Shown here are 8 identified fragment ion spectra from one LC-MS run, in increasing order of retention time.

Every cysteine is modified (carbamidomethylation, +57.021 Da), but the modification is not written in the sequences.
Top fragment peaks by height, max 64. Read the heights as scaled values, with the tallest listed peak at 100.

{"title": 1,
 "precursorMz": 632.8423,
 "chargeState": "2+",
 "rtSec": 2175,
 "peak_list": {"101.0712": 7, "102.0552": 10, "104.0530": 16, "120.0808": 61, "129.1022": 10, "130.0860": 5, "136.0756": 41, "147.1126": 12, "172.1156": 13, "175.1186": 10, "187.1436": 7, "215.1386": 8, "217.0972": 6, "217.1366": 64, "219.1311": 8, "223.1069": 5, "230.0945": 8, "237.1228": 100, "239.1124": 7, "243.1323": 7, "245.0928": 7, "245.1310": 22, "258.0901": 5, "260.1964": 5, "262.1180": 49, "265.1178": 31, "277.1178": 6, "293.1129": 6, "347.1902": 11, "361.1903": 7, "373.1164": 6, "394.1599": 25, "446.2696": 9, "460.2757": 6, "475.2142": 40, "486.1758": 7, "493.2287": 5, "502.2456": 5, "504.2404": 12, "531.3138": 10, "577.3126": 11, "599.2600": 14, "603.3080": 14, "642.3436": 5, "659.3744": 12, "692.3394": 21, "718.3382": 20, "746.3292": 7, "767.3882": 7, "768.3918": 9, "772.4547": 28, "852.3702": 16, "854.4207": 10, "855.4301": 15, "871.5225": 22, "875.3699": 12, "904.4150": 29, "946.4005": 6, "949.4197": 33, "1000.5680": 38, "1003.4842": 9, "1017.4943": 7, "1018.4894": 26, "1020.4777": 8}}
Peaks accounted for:
147.11: y1 +K
347.19: y3 +AE
460.28: y4 +L
531.31: y5 +A
659.37: y6 +Q
772.45: y7 +I
871.52: y8 +V
1000.57: y9 +E
265.12: b2 +TY
394.16: b3 +E
493.23: b4 +V
129.10: y1-H2O
130.09: y1-NH3
642.34: y6-NH3
475.21: b4-H2O
237.12: a2
101.07: Imm-Q
102.06: Imm-E
136.08: Imm-Y
Peptide call: TYEVIQALAEK, probability 0.99
Mass error: -0.8 ppm
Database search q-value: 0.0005
Neutral mass: 1263.670 Da

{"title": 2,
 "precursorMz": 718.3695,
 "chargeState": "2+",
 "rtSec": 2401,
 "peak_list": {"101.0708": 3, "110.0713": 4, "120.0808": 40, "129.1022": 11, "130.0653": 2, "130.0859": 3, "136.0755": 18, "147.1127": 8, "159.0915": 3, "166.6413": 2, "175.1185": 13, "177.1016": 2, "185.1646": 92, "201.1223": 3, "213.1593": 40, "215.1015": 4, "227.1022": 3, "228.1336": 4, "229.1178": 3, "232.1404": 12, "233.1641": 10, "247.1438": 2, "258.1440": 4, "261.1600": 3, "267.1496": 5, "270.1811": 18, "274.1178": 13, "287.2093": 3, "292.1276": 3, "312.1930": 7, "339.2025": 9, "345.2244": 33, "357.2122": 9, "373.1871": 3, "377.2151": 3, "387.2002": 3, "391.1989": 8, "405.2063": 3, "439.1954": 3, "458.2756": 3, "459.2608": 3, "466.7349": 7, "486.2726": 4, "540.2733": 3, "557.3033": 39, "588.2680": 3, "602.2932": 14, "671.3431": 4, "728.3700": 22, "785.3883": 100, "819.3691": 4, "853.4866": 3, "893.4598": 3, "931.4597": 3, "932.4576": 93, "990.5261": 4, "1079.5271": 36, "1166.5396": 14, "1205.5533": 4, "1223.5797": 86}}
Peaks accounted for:
175.12: y1 +R
232.14: y2 +G
345.22: y3 +L
557.30: y5 +PD
671.34: y6 +N
728.37: y7 +G
785.39: y8 +G
932.46: y9 +F
466.73: y9++
1079.53: y10 +F
1223.58: y12 +GS
213.16: b2 +VI
270.18: b3 +G
357.21: b4 +S
339.20: b4-H2O
486.27: b5-H2O
185.16: a2
201.12: int. DL-CO
229.12: int. DL
258.14: int. IGS
274.12: int. GSF-H2O
292.13: int. GSF
439.20: int. GSFF
120.08: Imm-F
Peptide call: VIGSFFGGNPDLGR, probability 0.99
Mass error: -0.8 ppm
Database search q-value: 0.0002
Neutral mass: 1434.724 Da

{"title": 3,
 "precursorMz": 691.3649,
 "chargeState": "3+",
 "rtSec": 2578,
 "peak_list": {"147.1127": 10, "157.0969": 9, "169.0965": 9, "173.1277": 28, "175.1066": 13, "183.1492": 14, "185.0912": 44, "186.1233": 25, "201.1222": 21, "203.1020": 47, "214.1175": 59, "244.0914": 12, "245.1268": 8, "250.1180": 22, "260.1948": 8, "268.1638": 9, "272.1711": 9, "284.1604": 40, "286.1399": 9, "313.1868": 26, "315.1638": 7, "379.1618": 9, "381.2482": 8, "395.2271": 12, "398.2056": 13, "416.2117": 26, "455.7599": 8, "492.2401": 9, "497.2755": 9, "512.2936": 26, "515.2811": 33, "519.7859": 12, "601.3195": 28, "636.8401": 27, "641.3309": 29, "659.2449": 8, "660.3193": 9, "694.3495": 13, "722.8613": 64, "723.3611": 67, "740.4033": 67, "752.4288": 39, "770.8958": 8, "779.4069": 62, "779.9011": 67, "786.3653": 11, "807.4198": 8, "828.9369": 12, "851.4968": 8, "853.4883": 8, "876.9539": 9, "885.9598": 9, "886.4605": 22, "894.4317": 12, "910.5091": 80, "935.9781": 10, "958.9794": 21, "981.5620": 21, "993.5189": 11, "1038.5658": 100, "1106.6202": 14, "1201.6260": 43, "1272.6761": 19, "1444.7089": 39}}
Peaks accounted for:
512.29: y4
641.33: y5 +E
740.40: y6 +V
853.49: y7 +I
910.51: y8 +G
455.76: y8++
1038.57: y10 +GA
519.79: y10++
1201.63: y11 +Y
601.32: y11++
1272.68: y12 +A
636.84: y12++
694.35: y13++ +D
1444.71: y14 +G
722.86: y14++
779.41: y15++ +I
828.94: y16++ +V
885.96: y17++ +N
203.10: b2 +TT
416.21: b4 +VN
515.28: b5 +V
245.13: y2-NH3
770.90: y15-NH3++
876.95: y17-H2O++
185.09: b2-H2O
284.16: b3-H2O
398.21: b4-H2O
497.28: b5-H2O
175.11: a2
173.13: int. TV-CO
186.12: int. VN-CO
201.12: int. TV
214.12: int. VN
244.09: int. GDA
286.14: int. IGD
313.19: int. VNV
315.16: int. TVN
723.36: y14++ isotope
Peptide call: TTVNVIGDAYGAGIVEHLSR, probability 0.99
Mass error: +1.5 ppm
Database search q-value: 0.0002
Neutral mass: 2071.073 Da

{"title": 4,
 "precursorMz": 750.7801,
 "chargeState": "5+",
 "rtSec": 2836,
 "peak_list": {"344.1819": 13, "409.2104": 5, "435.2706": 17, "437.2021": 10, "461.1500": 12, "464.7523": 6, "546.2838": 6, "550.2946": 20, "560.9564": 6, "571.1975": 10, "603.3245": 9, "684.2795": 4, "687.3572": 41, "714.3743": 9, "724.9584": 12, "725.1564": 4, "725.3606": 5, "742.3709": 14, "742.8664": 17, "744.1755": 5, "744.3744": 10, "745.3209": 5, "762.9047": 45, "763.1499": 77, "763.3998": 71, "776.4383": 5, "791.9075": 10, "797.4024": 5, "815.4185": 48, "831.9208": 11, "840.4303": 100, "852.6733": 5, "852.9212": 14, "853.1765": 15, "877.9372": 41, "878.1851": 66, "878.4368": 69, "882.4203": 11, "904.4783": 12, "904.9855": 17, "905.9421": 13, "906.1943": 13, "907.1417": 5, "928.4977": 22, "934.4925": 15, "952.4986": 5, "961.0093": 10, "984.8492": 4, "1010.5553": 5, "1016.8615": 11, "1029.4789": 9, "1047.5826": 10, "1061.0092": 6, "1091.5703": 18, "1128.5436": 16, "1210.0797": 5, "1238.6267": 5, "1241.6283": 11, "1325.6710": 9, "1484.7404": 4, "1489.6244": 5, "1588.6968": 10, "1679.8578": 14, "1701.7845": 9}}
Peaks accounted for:
435.27: y3 +IFR
550.29: y4 +D
687.36: y5 +H
344.18: y5++
815.42: y6 +Q
928.50: y7 +I
464.75: y7++
1091.57: y8 +Y
546.28: y8++
1238.63: y9 +F
1325.67: y10 +S
742.37: y12++ +GT
791.91: y13++ +V
1679.86: y14 +P
840.43: y14++
904.48: y15++ +K
603.32: y15+++
961.01: y16++ +L
1010.56: y17++ +V
1016.86: y26+++
797.40: y6-H2O
831.92: y14-NH3++
952.50: y16-NH3++
684.28: b6-H2O
461.15: int. TDED
742.87: y12++ isotope
904.99: y15++ isotope
Peptide call: LQTDEDPPHAYSQTFVLKPVGTSFYIQHDIFR, probability 0.90
Mass error: +3.1 ppm
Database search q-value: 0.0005
Neutral mass: 3748.864 Da

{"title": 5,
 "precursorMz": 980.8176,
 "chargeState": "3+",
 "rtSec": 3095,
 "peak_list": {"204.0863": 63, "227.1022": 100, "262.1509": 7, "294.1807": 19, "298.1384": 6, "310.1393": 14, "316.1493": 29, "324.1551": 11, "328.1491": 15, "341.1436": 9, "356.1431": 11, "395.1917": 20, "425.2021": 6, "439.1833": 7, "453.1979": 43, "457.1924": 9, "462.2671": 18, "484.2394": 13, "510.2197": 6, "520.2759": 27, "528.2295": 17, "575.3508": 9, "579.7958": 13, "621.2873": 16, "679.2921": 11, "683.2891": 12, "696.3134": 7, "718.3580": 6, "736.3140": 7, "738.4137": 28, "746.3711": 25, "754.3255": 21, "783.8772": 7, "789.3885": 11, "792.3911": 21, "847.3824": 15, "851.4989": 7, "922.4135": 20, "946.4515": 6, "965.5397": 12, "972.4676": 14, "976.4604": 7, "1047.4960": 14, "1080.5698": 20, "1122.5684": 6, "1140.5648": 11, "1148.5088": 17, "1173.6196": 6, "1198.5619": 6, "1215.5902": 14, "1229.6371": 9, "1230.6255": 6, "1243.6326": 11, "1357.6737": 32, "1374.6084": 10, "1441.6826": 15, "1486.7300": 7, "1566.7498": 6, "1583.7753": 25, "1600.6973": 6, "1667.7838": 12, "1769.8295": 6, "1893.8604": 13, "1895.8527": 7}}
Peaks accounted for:
262.15: y2 +SR
462.27: y4 +SL
575.35: y5 +L
738.41: y6 +Y
851.50: y7 +I
965.54: y8 +N
1080.57: y9 +D
1243.63: y10 +Y
1769.83: y15
1357.67: b13
1583.78: b15 +PE
792.39: b15++
1566.75: b15-NH3
783.88: b15-NH3++
298.14: int. APE
310.14: int. PET-H2O
328.15: int. PET
341.14: int. PEN
Peptide call: GAPETLKPMFVDAPENYDNIYLSLSR, probability 0.90
Mass error: -2.2 ppm
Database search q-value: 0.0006
Neutral mass: 2939.431 Da

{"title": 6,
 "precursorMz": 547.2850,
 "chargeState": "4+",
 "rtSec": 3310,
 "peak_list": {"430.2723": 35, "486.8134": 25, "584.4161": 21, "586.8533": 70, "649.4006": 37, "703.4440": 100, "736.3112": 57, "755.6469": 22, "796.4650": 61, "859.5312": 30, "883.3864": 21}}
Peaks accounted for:
703.44: y6
859.53: y8 +GV
430.27: y8++
486.81: y9++ +L
586.85: y11++ +EA
736.31: b6
883.39: b7 +F
Peptide call: SEKFDEFMEALGVSLVTRK, probability 0.90
Mass error: +0.9 ppm
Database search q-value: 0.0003
Neutral mass: 2185.111 Da

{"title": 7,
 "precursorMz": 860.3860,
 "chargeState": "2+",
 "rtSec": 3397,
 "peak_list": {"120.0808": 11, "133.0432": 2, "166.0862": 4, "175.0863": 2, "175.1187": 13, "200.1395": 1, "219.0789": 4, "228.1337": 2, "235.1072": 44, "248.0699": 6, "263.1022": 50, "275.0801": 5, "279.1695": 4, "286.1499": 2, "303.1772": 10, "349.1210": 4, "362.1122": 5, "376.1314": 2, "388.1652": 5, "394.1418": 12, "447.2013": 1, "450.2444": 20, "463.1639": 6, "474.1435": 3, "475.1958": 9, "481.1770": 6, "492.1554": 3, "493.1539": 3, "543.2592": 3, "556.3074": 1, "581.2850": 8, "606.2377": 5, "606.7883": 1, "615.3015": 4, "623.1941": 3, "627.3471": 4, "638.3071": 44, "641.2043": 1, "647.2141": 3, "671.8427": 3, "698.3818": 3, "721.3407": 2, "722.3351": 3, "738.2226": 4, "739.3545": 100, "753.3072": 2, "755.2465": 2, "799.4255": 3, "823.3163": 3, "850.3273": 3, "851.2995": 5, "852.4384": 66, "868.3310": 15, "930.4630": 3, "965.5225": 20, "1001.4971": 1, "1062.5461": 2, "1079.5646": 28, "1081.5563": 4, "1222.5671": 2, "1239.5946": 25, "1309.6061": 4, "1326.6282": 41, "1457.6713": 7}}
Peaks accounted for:
175.12: y1 +R
303.18: y2 +Q
450.24: y3 +F
581.29: y4 +M
638.31: y5 +G
739.35: y6 +T
852.44: y7 +I
965.52: y8 +L
1079.56: y9 +N
1239.59: y10 +C
1326.63: y11 +S
1457.67: y12 +M
263.10: b2 +DF
394.14: b3 +M
481.18: b4 +S
641.20: b5 +C
755.25: b6 +N
868.33: b7 +L
286.15: y2-NH3
721.34: y6-H2O
722.34: y6-NH3
1062.55: y9-NH3
1222.57: y10-NH3
1309.61: y11-NH3
376.13: b3-H2O
463.16: b4-H2O
623.19: b5-H2O
738.22: b6-NH3
850.33: b7-H2O
851.30: b7-NH3
235.11: a2
200.14: int. NL-CO
219.08: int. MS
228.13: int. NL
248.07: int. SC
275.08: int. CN
362.11: int. SCN
388.17: int. CNL
475.20: int. SCNL
493.15: int. MSCN
120.08: Imm-F
133.04: Imm-C(cam)
Peptide call: DFMSCNLITGMFQR, probability 0.99
Mass error: -0.2 ppm
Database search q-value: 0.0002
Neutral mass: 1718.757 Da

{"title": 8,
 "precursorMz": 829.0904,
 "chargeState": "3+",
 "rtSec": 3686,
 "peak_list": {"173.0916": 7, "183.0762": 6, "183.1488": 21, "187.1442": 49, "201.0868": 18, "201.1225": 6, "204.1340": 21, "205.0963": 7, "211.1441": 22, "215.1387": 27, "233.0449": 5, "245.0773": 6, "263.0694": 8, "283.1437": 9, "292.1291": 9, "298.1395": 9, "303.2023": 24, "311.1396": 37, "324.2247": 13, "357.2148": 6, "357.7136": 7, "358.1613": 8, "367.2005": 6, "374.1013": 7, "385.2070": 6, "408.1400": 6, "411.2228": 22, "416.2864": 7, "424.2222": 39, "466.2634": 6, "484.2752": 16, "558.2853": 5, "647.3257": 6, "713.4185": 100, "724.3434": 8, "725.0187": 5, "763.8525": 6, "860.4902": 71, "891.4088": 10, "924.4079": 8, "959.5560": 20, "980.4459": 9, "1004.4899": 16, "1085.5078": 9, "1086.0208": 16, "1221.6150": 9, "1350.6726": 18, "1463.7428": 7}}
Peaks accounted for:
204.13: y2 +GK
303.20: y3 +V
416.29: y4 +I
713.42: y7 +PAE
357.21: y7++
860.49: y8 +F
959.56: y9 +V
1221.62: y11 +DM[+15.9949]
1463.74: y13 +LE
215.14: b2 +TL
385.21: b4-H2O
484.28: b5-H2O
891.41: b8-H2O
1004.49: b9-H2O
187.14: a2
173.09: int. AE-CO
183.08: int. AE-H2O
201.09: int. AE
245.08: int. DE
263.07: int. DM[+15.9949]
298.14: int. PAE
358.16: int. DEI
408.14: int. YDE
411.22: int. PAEI
Peptide call: TLTSVYDEILEDM[+15.9949]VFPAEIVGK, probability 0.90
Mass error: +6.0 ppm
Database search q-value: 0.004
Neutral mass: 2484.249 Da

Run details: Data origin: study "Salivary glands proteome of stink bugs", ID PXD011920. Conditions of this sample: material: salivary glands (mature females); extract: soluble protein, trypsin digest. The digestion used trypsin. Instrument for these spectra: Q Exactive Plus.